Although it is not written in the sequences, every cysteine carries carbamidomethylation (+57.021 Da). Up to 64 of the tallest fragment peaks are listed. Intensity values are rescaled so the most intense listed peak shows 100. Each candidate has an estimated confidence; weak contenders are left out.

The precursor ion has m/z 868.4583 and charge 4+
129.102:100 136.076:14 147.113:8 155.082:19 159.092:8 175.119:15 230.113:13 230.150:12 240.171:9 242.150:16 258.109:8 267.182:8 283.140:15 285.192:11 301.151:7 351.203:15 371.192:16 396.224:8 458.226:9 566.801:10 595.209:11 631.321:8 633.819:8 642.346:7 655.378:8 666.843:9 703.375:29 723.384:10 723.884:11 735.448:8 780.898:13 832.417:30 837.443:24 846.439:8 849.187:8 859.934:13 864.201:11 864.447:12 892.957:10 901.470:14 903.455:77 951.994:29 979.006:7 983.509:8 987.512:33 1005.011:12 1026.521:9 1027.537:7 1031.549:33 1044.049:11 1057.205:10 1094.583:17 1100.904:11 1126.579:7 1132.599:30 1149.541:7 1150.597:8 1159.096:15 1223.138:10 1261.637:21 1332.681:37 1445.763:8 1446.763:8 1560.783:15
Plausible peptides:
  [+43.0058]-KIQELQNEKETLATQLDLAETKAESEQLAR	99%
Mods: carbamylation on the N-terminus; Elemental formula: C146H248N42O55; Monoisotopic mass: 3469.7900 Da; Precursor mass error: +4.1 ppm; Source protein: Rho-associated protein kinase 1 (ROCK1, Q13464); Location: 877-906; Measured neutral mass: 3469.804 Da; Residues whose order the peaks leave open: K1-I2, Q3-L5, Q6-E8, S25-A29
Labelled peaks: y(1) at 175.119 | y(6) at 703.375 | y(7) at 832.417 | y(8) at 903.455 | y(9) at 1031.549 | y(10) at 1132.599 | y(10)^2+ at 566.801 | y(11) at 1261.637 | y(11)^2+ at 631.321 | y(12) at 1332.681 | y(12)^2+ at 666.843 | y(13) at 1445.763 | y(13)^2+ at 723.384 | y(14) at 1560.783 | y(14)^2+ at 780.898 | y(15)^2+ at 837.443 | y(16)^2+ at 901.470 | y(17)^2+ at 951.994 | y(18)^2+ at 987.512 | y(19)^2+ at 1044.049 | y(20)^2+ at 1094.583 | y(21)^2+ at 1159.096 | y(22)^2+ at 1223.138 | b(2) at 285.192 | b(5) at 655.378 | b(8) at 1026.521 | y(16)-17^2+ at 892.957 | y(18)-17^2+ at 979.006 | y(21)-17^2+ at 1150.597 | b(2)-18 at 267.182 | b(3)-17 at 396.224 | b(10)-17^2+ at 633.819 | b(17)-17^2+ at 1005.011 | parent-17^4+ at 864.201 | internal TQ at 230.113 | internal TK at 230.150 | internal IQ at 242.150 | internal QE at 258.109 | internal ATQ-18 at 283.140 | internal ATQ at 301.151 | internal IQE at 371.192 | internal TQLD at 458.226 | y(13)^2+ isotope at 723.884 | parent-17^4+ isotope at 864.447 | y(13) isotope at 1446.763

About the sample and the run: Derived from Homo sapiens. Recorded for this sample: clinical group: histologically normal; time: adult; material: natural killer cells; extract: basic reversed-phase peptide fractionation; method: basic reversed-phase fractionation, LTQ Orbitrap Elite; fraction: 28. Proteins were subjected to digestion with trypsin. Ions fragmented via HCD.